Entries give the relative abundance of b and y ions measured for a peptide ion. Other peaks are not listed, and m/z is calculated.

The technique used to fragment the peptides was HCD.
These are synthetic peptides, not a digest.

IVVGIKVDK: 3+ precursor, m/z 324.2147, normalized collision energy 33
147.1128 / 30.0 "y1"
213.1598 / 12.0 "b2"
245.1552 / 1.0 "y4++"
262.1397 / 47.0 "y2"
301.6972 / 2.0 "y5++"
330.2080 / 20.0 "y6++"
361.2082 / 61.0 "y3"
369.2496 / 6.0 "b4"
379.7422 / 15.0 "y7++"
489.3031 / 56.0 "y4"
602.3872 / 10.0 "y5"
659.4086 / 100.0 "y6"
758.4771 / 20.0 "y7"

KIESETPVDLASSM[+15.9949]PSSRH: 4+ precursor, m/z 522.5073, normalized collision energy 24
156.0768 / 13.0 "y1"
242.1863 / 1.0 "b2"
292.1510 / 4.0 "y5++"
344.6792 / 5.0 "b6++"
363.5099 / 4.0 "y10+++"
365.6687 / 4.0 "y6++"
371.2289 / 4.0 "b3"
393.2056 / 14.0 "b7++"
399.2099 / 2.0 "y3"
401.8523 / 1.0 "y11+++"
409.1847 / 9.0 "y7++"
442.7398 / 4.0 "b8++"
452.7007 / 33.0 "y8++"
458.2609 / 2.0 "b4"
467.2260 / 51.0 "y13+++"
486.2419 / 1.0 "y4"
488.2193 / 62.0 "y9++"
500.2533 / 9.0 "b9++"
500.9086 / 4.0 "y14+++"
544.7613 / 21.0 "y10++"
556.7953 / 6.0 "b10++"
583.2947 / 43.0 "y5"
587.3035 / 20.0 "b5"
592.3139 / 2.0 "b11++"
602.2748 / 100.0 "y11++"
651.8090 / 16.0 "y12++"
688.3512 / 62.0 "b6"
700.3354 / 38.0 "y13++"
730.3301 / 2.0 "y6"
817.3621 / 4.0 "y7"
884.4724 / 6.0 "b8"
904.3942 / 4.0 "y8"
975.4313 / 3.0 "y9"
999.4993 / 15.0 "b9"

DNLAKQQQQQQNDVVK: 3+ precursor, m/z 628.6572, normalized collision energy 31
147.1128 / 19.0 "y1"
230.0771 / 100.0 "b2"
246.1812 / 19.0 "y2"
343.1612 / 21.0 "b3"
345.2496 / 8.0 "y3"
399.7089 / 3.0 "b7++"
414.1983 / 8.0 "b4"
415.7220 / 1.0 "y7++"
460.2766 / 6.0 "y4"
463.7382 / 3.0 "b8++"
527.7675 / 3.0 "b9++"
574.3195 / 20.0 "y5"
591.7968 / 1.0 "b10++"
655.8260 / 3.0 "b11++"
670.3519 / 9.0 "b6"
671.8391 / 1.0 "y11++"
702.3781 / 29.0 "y6"
735.8866 / 30.0 "y12++"
771.4052 / 63.0 "y13++"
798.4105 / 10.0 "b7"
827.9472 / 23.0 "y14++"
830.4366 / 28.0 "y7"
926.4690 / 5.0 "b8"
958.4952 / 20.0 "y8"
1086.5538 / 6.0 "y9"
1214.6124 / 5.0 "y10"
1342.6710 / 1.0 "y11"

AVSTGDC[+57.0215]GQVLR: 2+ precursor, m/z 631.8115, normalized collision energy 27
171.1128 / 58.0 "b2"
175.1190 / 17.0 "y1"
258.1448 / 16.0 "b3"
288.2030 / 17.0 "y2"
359.1925 / 2.0 "b4"
366.6947 / 4.0 "y6++"
387.2714 / 15.0 "y3"
416.2140 / 2.0 "b5"
424.2082 / 2.0 "y7++"
452.7189 / 10.0 "y8++"
503.2427 / 33.0 "y9++"
515.3300 / 5.0 "y4"
531.2409 / 2.0 "b6"
546.7587 / 65.0 "y10++"
572.3515 / 23.0 "y5"
596.2930 / 7.0 "y11++"
732.3821 / 30.0 "y6"
847.4091 / 24.0 "y7"
876.3516 / 2.0 "b9"
904.4305 / 87.0 "y8"
975.4200 / 2.0 "b10"
1005.4782 / 36.0 "y9"
1092.5103 / 100.0 "y10"

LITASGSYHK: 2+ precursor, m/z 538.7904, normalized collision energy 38
147.1128 / 8.0 "y1"
227.1754 / 48.0 "b2"
284.1717 / 58.0 "y2"
328.2231 / 9.0 "b3"
339.6639 / 4.0 "y6++"
375.1825 / 2.0 "y7++"
425.7063 / 3.0 "y8++"
447.2350 / 14.0 "y3"
534.2671 / 7.0 "y4"
591.2885 / 18.0 "y5"
678.3206 / 52.0 "y6"
749.3577 / 33.0 "y7"
850.4053 / 100.0 "y8"
963.4894 / 6.0 "y9"

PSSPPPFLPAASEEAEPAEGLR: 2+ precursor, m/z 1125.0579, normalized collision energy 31
175.1190 / 8.0 "y1"
185.0921 / 7.0 "b2"
272.1241 / 3.0 "b3"
345.2245 / 9.0 "y3"
369.1768 / 5.0 "b4"
466.2296 / 3.0 "b5"
642.3569 / 25.0 "y6"
710.3508 / 3.0 "b7"
713.8441 / 5.0 "y14++"
771.3995 / 4.0 "y7"
823.4349 / 12.0 "b8"
842.4366 / 7.0 "y8"
892.4467 / 4.0 "y17++"
940.9731 / 55.0 "y18++"
971.4792 / 4.0 "y9"
989.4995 / 78.0 "y19++"
1033.0155 / 3.0 "y20++"
1100.5219 / 4.0 "y10"
1187.5538 / 9.0 "y11"
1258.5909 / 5.0 "y12"
1329.6281 / 5.0 "y13"
1426.6809 / 100.0 "y14"
1539.7649 / 12.0 "y15"
1686.8334 / 2.0 "y16"
1783.8861 / 15.0 "y17"
1880.9388 / 15.0 "y18"

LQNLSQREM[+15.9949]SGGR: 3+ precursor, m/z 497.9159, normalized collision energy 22
242.1499 / 20.0 "b2"
356.1928 / 5.0 "b3"
404.6902 / 2.0 "y7++"
468.7194 / 3.0 "y8++"
469.2769 / 2.0 "b4"
512.2355 / 21.0 "y9++"
568.7775 / 11.0 "y10++"
625.7990 / 100.0 "y11++"
689.8282 / 9.0 "y12++"

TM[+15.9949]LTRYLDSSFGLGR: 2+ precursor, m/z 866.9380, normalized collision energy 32
175.1190 / 16.3 "y1"
232.1404 / 4.1 "y2"
249.0903 / 6.1 "b2"
362.1744 / 2.0 "b3"
402.2459 / 4.1 "y4"
549.3143 / 4.1 "y5"
619.3232 / 4.1 "b5"
635.8306 / 8.2 "y11++"
636.3464 / 4.1 "y6"
686.3544 / 4.1 "y12++"
723.3784 / 100.0 "y7"
742.8964 / 6.1 "y13++"
838.4053 / 16.3 "y8"
951.4894 / 12.2 "y9"
1010.4976 / 22.4 "b8"
1114.5527 / 18.4 "y10"
1388.6515 / 4.1 "b12"
1558.7570 / 2.0 "b14"